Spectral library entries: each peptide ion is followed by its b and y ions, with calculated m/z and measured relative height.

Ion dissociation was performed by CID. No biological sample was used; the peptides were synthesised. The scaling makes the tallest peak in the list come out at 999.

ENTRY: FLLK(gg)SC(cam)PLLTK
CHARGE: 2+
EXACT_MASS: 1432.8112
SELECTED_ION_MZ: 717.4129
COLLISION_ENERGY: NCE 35
# mass/charge,I,assignment
248.160,60,y2
261.160,120,b2
361.245,160,y3
374.244,50,b3
474.329,20,y4
480.752,10,b7 2+
530.795,260,y8 2+
571.381,240,y5
587.337,999,y9 2+
616.382,270,b4
644.360,60,b10 2+
703.414,90,b5
731.412,160,y6
818.444,809,y7
863.444,100,b6
960.497,40,b7
1060.582,290,y8
1073.581,70,b8
1173.666,130,y9
1186.665,150,b9
1286.750,20,y10
1287.713,80,b10

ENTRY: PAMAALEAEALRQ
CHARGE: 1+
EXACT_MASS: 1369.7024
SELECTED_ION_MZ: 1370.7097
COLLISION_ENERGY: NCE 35
# mass/charge,I,assignment
442.212,50,b5
487.299,180,y4
555.296,90,b6
616.341,20,y5
684.339,130,b7
687.378,500,y6
755.376,140,b8
816.421,30,y7
884.418,180,b9
929.505,20,y8
955.455,290,b10
1000.542,90,y9
1068.539,120,b11
1071.579,60,y10
1202.620,90,y11
1224.641,999,b12
1273.657,40,y12

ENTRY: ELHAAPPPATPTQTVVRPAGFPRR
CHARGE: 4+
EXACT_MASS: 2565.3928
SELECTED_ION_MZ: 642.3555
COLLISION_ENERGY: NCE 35
# mass/charge,I,assignment
358.690,91,b7 2+
380.193,91,b3
407.216,61,b8 2+
442.735,30,b9 2+
451.230,121,b4
493.259,61,b10 2+
495.620,30,y13 3+
522.267,605,b5
528.315,726,y9 2+
561.653,242,y15 3+
577.849,151,y10 2+
617.683,151,y17 3+
619.320,91,b6
622.007,61,b18 3+
628.373,242,y11 2+
650.034,242,y18 3+
682.385,999,y19 3+
692.402,121,y12 2+
706.064,333,y20 3+
706.862,242,b14 2+
713.716,30,b21 3+
716.373,30,b7
729.743,91,y21 3+
742.926,121,y13 2+
791.452,666,y14 2+
841.976,91,y15 2+
877.495,91,y16 2+
884.462,61,b9
926.021,242,y17 2+
968.026,30,b19 2+
974.547,151,y18 2+
985.510,91,b10

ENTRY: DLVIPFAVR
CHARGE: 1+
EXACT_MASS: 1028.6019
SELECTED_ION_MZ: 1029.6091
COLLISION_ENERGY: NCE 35
# mass/charge,I,assignment
328.187,20,b3
589.346,70,y5
685.392,30,b6
702.430,30,y6
756.429,10,b7
801.498,20,y7
914.582,999,y8

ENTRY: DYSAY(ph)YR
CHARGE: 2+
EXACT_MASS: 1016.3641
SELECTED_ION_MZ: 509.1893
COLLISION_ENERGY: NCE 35
# mass/charge,I,assignment
175.119,20,y1
279.098,280,b2
338.182,70,y2
366.130,110,b3
370.144,100,y5 2+
437.167,30,b4
451.676,40,y6 2+
581.212,190,y3
652.249,230,y4
680.196,30,b5
739.281,999,y5
843.260,20,b6

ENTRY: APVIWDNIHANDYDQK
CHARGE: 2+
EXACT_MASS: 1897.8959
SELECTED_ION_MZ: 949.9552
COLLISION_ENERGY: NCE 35
# mass/charge,I,assignment
268.166,20,b3
275.171,80,y2
381.250,120,b4
390.198,70,y3
523.775,40,b9 2+
553.262,400,y4
567.329,120,b5
609.281,30,y10 2+
666.794,50,y11 2+
668.289,160,y5
673.828,20,b12 2+
682.356,240,b6
755.360,10,b13 2+
759.834,170,y12 2+
782.332,370,y6
796.399,90,b7
812.873,70,b14 2+
816.376,350,y13 2+
853.369,639,y7
865.910,90,y14 2+
876.902,180,b15 2+
909.483,240,b8
914.437,200,y15 2+
990.428,999,y8
1046.542,420,b9
1103.512,190,y9
1117.579,300,b10
1217.555,539,y10
1231.622,140,b11
1332.582,480,y11
1346.649,450,b12
1509.712,150,b13
1518.661,539,y12
1624.739,749,b14
1631.745,130,y13
1730.813,40,y14
1752.798,50,b15

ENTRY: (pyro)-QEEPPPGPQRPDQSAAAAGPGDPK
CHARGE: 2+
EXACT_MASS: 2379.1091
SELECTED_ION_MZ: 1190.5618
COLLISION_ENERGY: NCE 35
# mass/charge,I,assignment
467.177,10,b4
513.267,70,y5
535.267,20,y12 2+
570.288,140,y6
592.781,10,y13 2+
641.325,100,y7
712.362,50,y8
718.304,10,b7
720.331,20,b13 2+
763.847,10,b14 2+
783.400,20,y9
831.913,10,y17 2+
834.884,40,b16 2+
854.437,10,y10
870.403,30,b17 2+
905.921,20,b18 2+
908.950,40,y19 2+
934.432,20,b19 2+
941.469,40,y11
943.416,30,b9
957.477,30,y20 2+
1006.003,999,y21 2+
1069.527,340,y12
1070.525,150,y22 2+
1099.517,90,b10
1117.509,20,b23 2+
1281.607,30,y14
1311.596,919,b12
1437.708,10,y15
1439.655,60,b13
1526.687,30,b14
1597.724,100,b15
1662.819,20,y17
1668.761,170,b16
1739.798,240,b17
1810.835,340,b18
1816.894,20,y19
1867.857,160,b19

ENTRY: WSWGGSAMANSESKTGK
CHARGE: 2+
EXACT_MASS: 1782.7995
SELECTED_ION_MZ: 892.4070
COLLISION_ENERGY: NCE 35
# mass/charge,I,assignment
274.119,10,b2
305.182,60,y3
425.717,10,y8 2+
433.277,50,y4
460.198,10,b3
461.235,30,y9 2+
517.219,40,b4
520.309,140,y5
526.756,10,y10 2+
562.274,20,y11 2+
574.241,30,b5
605.790,10,y12 2+
634.301,90,y13 2+
649.352,60,y6
661.273,20,b6
662.812,100,y14 2+
732.310,50,b7
736.384,190,y7
740.320,10,b14 2+
755.851,999,y15 2+
790.844,80,b15 2+
799.367,250,y16 2+
819.354,40,b16 2+
850.427,300,y8
863.350,120,b8
921.464,400,y9
934.388,40,b9
1048.431,40,b10
1052.504,380,y10
1123.541,260,y11
1135.463,20,b11
1210.573,180,y12
1264.505,60,b12
1267.595,200,y13
1324.616,410,y14
1351.537,30,b13
1479.632,80,b14
1510.695,50,y15
1580.680,50,b15
1637.701,10,b16

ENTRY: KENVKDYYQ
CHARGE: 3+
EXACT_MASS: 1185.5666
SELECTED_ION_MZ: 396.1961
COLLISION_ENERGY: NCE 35
# mass/charge,I,assignment
147.076,80,y1
372.188,10,b3
439.224,90,b7 2+
471.256,80,b4
520.756,999,b8 2+
529.743,70,y8 2+